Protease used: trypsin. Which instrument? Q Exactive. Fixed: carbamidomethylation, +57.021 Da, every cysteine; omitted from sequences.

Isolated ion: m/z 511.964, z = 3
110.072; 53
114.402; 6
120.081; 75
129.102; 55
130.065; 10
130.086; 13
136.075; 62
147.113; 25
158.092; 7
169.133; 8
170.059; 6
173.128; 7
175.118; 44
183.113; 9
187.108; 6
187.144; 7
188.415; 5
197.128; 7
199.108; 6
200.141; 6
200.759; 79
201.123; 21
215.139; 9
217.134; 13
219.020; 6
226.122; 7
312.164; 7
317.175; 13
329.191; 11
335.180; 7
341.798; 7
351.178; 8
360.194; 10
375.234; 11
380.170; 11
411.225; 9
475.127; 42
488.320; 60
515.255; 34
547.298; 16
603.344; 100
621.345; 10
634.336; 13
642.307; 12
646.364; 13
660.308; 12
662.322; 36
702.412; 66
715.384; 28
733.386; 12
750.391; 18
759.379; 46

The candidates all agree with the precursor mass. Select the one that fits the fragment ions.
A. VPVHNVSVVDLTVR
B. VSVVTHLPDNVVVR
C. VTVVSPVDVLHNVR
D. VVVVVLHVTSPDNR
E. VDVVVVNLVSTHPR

Choice A, VPVHNVSVVDLTVR.

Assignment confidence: 99%
Peak annotations:
y1 175.118
y3 375.234
y4 488.320
y5 603.344
y6 702.412
b2 197.128
b5 547.298
b6 646.364
y1-NH3 158.092
b7-H2O 715.384
a2 169.133
internal VHN 351.178
imm(H) 110.072